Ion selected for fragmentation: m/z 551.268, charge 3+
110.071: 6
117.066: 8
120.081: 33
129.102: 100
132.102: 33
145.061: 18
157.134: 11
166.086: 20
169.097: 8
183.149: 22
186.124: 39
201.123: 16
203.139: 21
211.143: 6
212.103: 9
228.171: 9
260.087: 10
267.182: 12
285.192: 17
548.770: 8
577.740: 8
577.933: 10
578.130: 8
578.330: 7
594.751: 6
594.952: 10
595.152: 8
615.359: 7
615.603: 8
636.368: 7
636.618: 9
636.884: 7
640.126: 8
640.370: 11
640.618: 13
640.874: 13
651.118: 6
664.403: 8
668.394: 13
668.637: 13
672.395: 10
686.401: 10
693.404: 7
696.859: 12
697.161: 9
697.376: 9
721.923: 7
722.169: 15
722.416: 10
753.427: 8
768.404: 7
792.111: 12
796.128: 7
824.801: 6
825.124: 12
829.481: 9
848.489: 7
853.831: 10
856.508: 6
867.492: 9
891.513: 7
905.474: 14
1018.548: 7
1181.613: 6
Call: SGDPNYLHRMTTLF
Match probability: 99%
Not ruled out: -
Molecular formula: C73H110N20O22S
Calculated mass: 1650.7824 Da
Explained intensity: 18%
Protein match: Serine/threonine-protein phosphatase 2A 65 kDa regulatory subunit A alpha isoform (PPP2R1A, P30153)
Taxon: Homo sapiens
Precursor neutral mass: 1650.782 Da
Residues the ladder does not order: S1-G2, P4-N5, R9-L13
Annotation:
110.071: 6 immonium H
117.066: 8 a2
120.081: 33 immonium F
129.102: 100 ?
132.102: 33 ?
145.061: 18 b2
157.134: 11 ?
166.086: 20 y1
169.097: 8 ?
183.149: 22 ?
186.124: 39 ?
201.123: 16 ?
203.139: 21 ?
211.143: 6 ?
212.103: 9 ?
228.171: 9 ?
260.087: 10 b3
267.182: 12 ?
285.192: 17 ?
548.770: 8 ?
577.740: 8 ?
577.933: 10 ?
578.130: 8 ?
578.330: 7 ?
594.751: 6 ?
594.952: 10 ?
595.152: 8 ?
615.359: 7 ?
615.603: 8 ?
636.368: 7 ?
636.618: 9 ?
636.884: 7 ?
640.126: 8 ?
640.370: 11 ?
640.618: 13 ?
640.874: 13 ?
651.118: 6 ?
664.403: 8 ?
668.394: 13 ?
668.637: 13 ?
672.395: 10 ?
686.401: 10 ?
693.404: 7 ?
696.859: 12 y11^2+
697.161: 9 ?
697.376: 9 ?
721.923: 7 ?
722.169: 15 ?
722.416: 10 ?
753.427: 8 ?
768.404: 7 y6
792.111: 12 ?
796.128: 7 ?
824.801: 6 ?
825.124: 12 ?
829.481: 9 ?
848.489: 7 ?
853.831: 10 ?
856.508: 6 ?
867.492: 9 ?
891.513: 7 ?
905.474: 14 y7
1018.548: 7 y8
1181.613: 6 y9

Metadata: Organisms in this study: Escherichia coli and Homo sapiens. Sample details: strain: A549; material: cells. Sample preparation did not include digestion with a protease. The peptide ions were fragmented by HCD; the mass spectrometer was Orbitrap Exploris 480.